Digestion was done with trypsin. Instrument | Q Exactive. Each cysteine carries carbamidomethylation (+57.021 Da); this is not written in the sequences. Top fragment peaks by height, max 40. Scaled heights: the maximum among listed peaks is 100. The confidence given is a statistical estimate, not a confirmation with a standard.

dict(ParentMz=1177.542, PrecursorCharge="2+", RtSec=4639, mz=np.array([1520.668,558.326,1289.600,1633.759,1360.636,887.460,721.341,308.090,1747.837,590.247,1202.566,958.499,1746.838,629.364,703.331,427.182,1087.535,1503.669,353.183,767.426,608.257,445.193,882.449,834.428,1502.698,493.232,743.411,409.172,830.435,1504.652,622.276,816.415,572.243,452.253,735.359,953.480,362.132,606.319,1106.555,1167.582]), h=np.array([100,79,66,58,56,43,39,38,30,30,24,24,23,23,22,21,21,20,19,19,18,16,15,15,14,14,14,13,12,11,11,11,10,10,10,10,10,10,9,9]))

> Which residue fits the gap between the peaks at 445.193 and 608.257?
That is a gap of 163.064, so it matches tyrosine (Y) (residue mass 163.063).

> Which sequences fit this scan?
* EVDTYLLCASDEAGSNAPNSLK, probability 99%

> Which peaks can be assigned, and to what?
b4-18 at 427.182, b4 at 445.193, int(DTYL) at 493.232, y5 at 558.326, b5-18 at 590.247, b5 at 608.257, y6 at 629.364, b6-18 at 703.331, b6 at 721.341, y7 at 743.411, b7-18 at 816.415, y8 at 830.435, b7 at 834.428, y9 at 887.460, y10 at 958.499, y11 at 1087.535, y12 at 1202.566, y13 at 1289.600, y14 at 1360.636, y15 at 1520.668, y16 at 1633.759, y17 at 1746.838, y17 13C at 1747.837

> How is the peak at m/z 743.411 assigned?
Peak at m/z 743.411, assigned y7: the last 7 residues (NAPNSLK), charge 1+.

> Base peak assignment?
That peak, m/z 1520.668, is y15: the last 15 residues (CASDEAGSNAPNSLK), charge 1+.

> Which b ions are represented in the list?
b4, b5, b6 and b7.